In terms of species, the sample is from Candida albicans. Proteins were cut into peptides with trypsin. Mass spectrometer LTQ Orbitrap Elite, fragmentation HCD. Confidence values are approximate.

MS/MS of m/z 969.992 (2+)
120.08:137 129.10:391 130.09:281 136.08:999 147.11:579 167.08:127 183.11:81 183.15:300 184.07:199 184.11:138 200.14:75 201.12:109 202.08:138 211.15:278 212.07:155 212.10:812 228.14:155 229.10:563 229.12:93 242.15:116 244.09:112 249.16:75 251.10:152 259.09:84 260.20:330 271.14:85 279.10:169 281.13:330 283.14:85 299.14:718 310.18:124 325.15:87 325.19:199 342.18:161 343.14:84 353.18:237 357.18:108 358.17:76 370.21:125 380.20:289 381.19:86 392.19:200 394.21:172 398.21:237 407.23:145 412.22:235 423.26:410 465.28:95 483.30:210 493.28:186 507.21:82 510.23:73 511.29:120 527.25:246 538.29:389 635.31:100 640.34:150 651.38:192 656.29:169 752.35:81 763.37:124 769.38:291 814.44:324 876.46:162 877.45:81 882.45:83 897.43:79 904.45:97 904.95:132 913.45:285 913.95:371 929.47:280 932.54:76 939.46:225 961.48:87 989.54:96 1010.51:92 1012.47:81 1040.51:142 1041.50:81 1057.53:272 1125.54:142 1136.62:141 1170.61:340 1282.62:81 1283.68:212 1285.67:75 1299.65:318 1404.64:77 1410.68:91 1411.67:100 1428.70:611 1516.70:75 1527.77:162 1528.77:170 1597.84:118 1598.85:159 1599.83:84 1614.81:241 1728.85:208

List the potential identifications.
IPNSVEELQDYLDYLK
Probability correct: 99%

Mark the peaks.
Y immonium = 136.08, int PN = 212.10, int PNS = 299.14, y(11) = 1428.70, y(1) = 147.11, y(3) = 423.26, y(1)-H2O = 129.10, y(4) = 538.29, y(15)++ iso1 = 913.95, y(9) = 1170.61, y(2) = 260.20, int PNS-H2O = 281.13, y(6) = 814.44, y(10) = 1299.65, a(2) = 183.15, b(7) = 769.38, y(15)++ = 913.45, y(1)-NH3 = 130.09, y(7) = 929.47, b(2) = 211.15, y(8) = 1057.53, int PNSVE = 527.25, y(13) = 1614.81, int PNSV = 398.21, b(4) = 412.22, a(5) = 483.30, y(14) = 1728.85, int DYL = 392.19, int NS-H2O = 184.07, b(3) = 325.19, y(5) = 651.38, b(5)-H2O = 493.28, b(4)-H2O = 394.21, y(12) iso1 = 1528.77, int DY = 279.10, y(12) = 1527.77, int DY-CO = 251.10, b(6) = 640.34, y(8)-NH3 = 1040.51, b(10) = 1125.54, int NS = 202.08, int PN-CO = 184.11, y(15)-NH3++ = 904.95, b(5) = 511.29, int LQ = 242.15, int QD = 244.09, int VE-CO = 201.12, int LQD = 357.18, y(11)-NH3 = 1411.67, y(15)-H2O++ = 904.45, int VE = 229.12, b(9) = 1010.51, y(11)-H2O = 1410.68, precursor-NH3++ = 961.48, int EE = 259.09, int DYLD = 507.21, y(10)-NH3 = 1282.62, b(7)-NH3 = 752.35, int VEE = 358.17
Further peaks fit a co-eluting peptide: NNLGSGIFFILQNNPYK, 2+, precursor 970.01. Ions: b(2) = 229.10, y(2) = 310.18, b(3) = 342.18, y(3) = 407.23, y(6) = 763.37, y(7) = 876.46, y(8) = 989.54, y(9) = 1136.62, y(10) = 1283.68, y(14) = 1597.84